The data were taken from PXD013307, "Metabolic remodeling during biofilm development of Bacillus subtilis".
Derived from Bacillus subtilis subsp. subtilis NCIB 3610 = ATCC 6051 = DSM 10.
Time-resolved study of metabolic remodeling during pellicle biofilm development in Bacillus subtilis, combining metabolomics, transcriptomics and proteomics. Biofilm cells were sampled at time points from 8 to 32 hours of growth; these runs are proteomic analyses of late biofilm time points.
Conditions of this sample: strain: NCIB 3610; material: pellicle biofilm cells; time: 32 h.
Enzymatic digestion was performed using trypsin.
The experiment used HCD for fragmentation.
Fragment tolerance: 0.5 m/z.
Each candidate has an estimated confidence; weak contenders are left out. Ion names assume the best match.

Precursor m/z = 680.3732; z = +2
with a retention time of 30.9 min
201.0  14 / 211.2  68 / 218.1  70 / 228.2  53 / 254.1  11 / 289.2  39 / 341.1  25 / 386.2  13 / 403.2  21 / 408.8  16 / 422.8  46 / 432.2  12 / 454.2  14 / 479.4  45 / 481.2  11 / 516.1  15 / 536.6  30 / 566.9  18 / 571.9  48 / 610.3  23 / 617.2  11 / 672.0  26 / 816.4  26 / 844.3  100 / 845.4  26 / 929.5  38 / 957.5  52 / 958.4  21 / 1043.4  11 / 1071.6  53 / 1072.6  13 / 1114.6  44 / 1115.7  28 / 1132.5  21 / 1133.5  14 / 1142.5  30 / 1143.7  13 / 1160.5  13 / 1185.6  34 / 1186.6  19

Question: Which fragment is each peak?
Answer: b8 (844.3), y2 (218.1), b2-NH3 (211.2), b2 (228.2), b10 (1071.6), b9 (957.5), b11++ (571.9), b8++ (422.8), b9++ (479.4), y3 (289.2), b11 (1142.5), b8 isotope (845.4), a8 (816.4), b7++ (341.1), b6 (610.3), b9 isotope (958.4), y4 (403.2), y11 (1132.5), y11++ (566.9), y5 (516.1), y2-NH3 (201.0), y11 isotope (1133.5), b11 isotope (1143.7), b10 isotope (1072.6), y4-NH3 (386.2), b5 (481.2)

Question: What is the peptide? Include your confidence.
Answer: ARPGVEAYLNAAK (0.99)

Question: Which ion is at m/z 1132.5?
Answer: That peak, m/z 1132.5, is y11: the last 11 residues (PGVEAYLNAAK), charge 1+.

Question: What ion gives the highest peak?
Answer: Identity of m/z 844.3: b8 - the first 8 residues (ARPGVEAY), charge 1+.

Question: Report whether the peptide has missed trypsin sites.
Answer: No missed cleavages.